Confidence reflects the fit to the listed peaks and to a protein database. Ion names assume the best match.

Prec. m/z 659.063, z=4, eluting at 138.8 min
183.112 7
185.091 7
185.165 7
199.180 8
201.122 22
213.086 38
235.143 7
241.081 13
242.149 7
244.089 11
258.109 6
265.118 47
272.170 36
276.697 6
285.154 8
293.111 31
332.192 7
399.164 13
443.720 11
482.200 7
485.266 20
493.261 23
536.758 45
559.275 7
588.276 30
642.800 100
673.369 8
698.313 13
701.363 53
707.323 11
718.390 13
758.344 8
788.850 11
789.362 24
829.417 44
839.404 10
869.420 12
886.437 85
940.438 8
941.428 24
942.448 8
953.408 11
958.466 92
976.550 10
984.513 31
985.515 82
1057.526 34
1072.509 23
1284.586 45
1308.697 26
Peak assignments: 332.192 y3 +ANK; 886.437 y8; 443.720 y8++; 1072.509 y9 +W; 536.758 y9++; 1284.586 y11 +PD; 642.800 y11++; 707.323 y12++ +E; 788.850 y13++ +Y; 485.266 b4; 588.276 b5 +C; 701.363 b6 +L; 829.417 b7 +Q; 958.466 b8 +E; 1057.526 b9 +V; 869.420 y8-NH3; 698.313 y12-H2O++; 940.438 b8-H2O; 941.428 b8-NH3; 673.369 a6; 185.091 int. PD-CO; 213.086 int. PD; 242.149 int. LQ; 244.089 int. NE; 258.109 int. QE; 265.118 int. YE-CO; 293.111 int. YE; 399.164 int. PDW
Assignment: KLNECLQEVYEPDWPGRDEANK
Match confidence: 99%
Modifications: none
Elemental formula: C114H173N31O39S
Theoretical neutral mass: 2632.2228 Da
Matched intensity: 69%
Bonds covered: 11 of 21
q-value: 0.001
Measured neutral mass: 2632.223 Da

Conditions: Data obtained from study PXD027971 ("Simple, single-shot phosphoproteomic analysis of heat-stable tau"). The study covers Macaca mulatta and Rattus norvegicus. The study develops an antibody-free, single-shot LC-MS/MS method to profile phosphorylation across the whole heat-stable tau protein, first in young versus aged rat frontal cortex and then in rhesus macaque prefrontal cortex. Macaques of different ages, young (<18 years) and aged (>18 years), including an aged animal with known low tau phosphorylation, were analysed. Each sample was run as total lysate and after TiO2 phosphopeptide enrichment, using either DTT or TCEP reduction. Heat-stable (boiled, high salt, beta-mercaptoethanol) brain lysate; DTT or TCEP reduction, iodoacetamide alkylation, trypsin digestion, C18 desalting; total or TiO2-enriched phosphopeptides; nanoAcquity C18 140 min gradient, Q Exactive Plus, top-20 DDA HCD. Experimental condition: material: dorsolateral prefrontal cortex; time: 28.6 years of age; age group: aged; extract: heat-stable fraction, total lysate (unenriched). Digestion enzyme: trypsin.